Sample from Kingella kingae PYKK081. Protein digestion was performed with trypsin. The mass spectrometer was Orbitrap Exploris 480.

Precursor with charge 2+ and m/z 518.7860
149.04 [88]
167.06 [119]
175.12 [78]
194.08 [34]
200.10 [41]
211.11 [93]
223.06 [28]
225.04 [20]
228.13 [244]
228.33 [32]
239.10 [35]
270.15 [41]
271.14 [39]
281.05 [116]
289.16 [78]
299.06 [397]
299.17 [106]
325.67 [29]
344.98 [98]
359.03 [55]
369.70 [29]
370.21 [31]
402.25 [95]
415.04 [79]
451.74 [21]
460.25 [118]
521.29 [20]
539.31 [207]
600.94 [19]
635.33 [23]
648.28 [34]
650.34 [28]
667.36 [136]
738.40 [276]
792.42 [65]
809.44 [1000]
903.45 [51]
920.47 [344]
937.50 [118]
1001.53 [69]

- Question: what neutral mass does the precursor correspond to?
  (m/z − 1.00728) × 2 = 1035.557 Da.

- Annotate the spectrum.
  175.12 → y1
200.10 → internal-QA
211.11 → b2-NH3
228.13 → b2
270.15 → y4^2
271.14 → internal-QAA
289.16 → y2
299.17 → b3
325.67 → y5-NH3^2
369.70 → y6^2
370.21 → b4
402.25 → y3
539.31 → y4
635.33 → b6
650.34 → y5-NH3
667.36 → y5
738.40 → y6
792.42 → y7-NH3
809.44 → y7
920.47 → y8-NH3
937.50 → y8

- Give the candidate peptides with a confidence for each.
  VQAAQHLNR (prob. 99%)

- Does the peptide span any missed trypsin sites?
  No, none.

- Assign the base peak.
  The ion at m/z 809.44 is y7, corresponding to the last 7 residues (AAQHLNR), charge 1+.

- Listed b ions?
  b2, b3, b4 and b6.

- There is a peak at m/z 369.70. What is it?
  For m/z 369.70, the assignment is y6^2: the last 6 residues (AQHLNR), charge 2+.